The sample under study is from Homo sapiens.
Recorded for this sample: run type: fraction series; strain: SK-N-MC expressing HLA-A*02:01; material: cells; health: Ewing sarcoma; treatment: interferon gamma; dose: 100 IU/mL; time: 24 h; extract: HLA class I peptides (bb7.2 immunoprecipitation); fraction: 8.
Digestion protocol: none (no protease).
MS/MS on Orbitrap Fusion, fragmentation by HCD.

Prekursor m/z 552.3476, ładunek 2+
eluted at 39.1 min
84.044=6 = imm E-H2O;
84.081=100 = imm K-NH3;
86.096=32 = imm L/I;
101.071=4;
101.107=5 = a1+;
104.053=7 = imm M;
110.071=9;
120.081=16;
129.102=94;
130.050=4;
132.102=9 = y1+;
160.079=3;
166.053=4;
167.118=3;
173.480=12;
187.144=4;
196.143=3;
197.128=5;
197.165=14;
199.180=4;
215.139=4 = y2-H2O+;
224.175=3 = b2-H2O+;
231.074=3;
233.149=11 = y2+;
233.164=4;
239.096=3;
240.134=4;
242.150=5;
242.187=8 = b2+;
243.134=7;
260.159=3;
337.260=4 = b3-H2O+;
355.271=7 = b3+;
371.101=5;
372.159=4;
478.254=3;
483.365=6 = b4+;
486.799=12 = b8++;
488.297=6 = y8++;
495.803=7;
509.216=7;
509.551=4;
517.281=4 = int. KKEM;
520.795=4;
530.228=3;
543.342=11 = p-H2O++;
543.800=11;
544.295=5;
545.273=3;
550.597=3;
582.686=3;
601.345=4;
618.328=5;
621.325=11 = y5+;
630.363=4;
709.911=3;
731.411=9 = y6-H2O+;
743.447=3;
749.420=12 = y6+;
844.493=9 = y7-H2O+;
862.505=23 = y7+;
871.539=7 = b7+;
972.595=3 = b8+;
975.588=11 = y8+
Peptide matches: {"KLLKKEMTL": 0.99}
Modified residues: none
Elemental formula: C50H94N12O13S
Monoisotopic mass: 1102.6784 Da
Precursor error: +2.0 ppm
Backbone bonds with an ion: 6 of 8
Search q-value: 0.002
From protein: Transport and Golgi organization protein 1 homolog (MIA3, Q5JRA6)
Species: Homo sapiens